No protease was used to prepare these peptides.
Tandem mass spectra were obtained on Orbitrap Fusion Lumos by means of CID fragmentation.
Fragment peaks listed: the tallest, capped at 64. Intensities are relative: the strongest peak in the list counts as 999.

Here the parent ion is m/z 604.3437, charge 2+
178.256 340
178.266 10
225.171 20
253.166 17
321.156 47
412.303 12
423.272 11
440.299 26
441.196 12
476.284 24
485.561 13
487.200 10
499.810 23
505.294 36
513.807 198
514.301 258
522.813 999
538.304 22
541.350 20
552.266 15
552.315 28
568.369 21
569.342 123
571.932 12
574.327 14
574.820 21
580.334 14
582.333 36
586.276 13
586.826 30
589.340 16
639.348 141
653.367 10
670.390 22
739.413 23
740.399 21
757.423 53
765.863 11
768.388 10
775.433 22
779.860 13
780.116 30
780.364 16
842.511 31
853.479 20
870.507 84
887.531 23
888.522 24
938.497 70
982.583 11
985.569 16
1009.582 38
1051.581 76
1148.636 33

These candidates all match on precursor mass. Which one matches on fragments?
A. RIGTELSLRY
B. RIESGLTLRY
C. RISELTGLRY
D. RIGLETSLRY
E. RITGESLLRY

D, that is, RIGLETSLRY.

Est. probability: 0.99
Matched peaks: 253.166 = b2-NH3, 321.156 = y2-NH3, 412.303 = a4, 423.272 = b4-NH3, 440.299 = b4, 505.294 = b9-NH3++, 513.807 = b9++, 538.304 = y4, 541.350 = a5, 552.315 = b5-NH3, 569.342 = b5, 639.348 = y5, 653.367 = b6-NH3, 670.390 = b6, 739.413 = b7-H2O, 740.399 = b7-NH3, 757.423 = b7, 768.388 = y6, 842.511 = a8, 853.479 = b8-NH3, 870.507 = b8, 938.497 = y8, 1009.582 = b9-NH3, 1051.581 = y9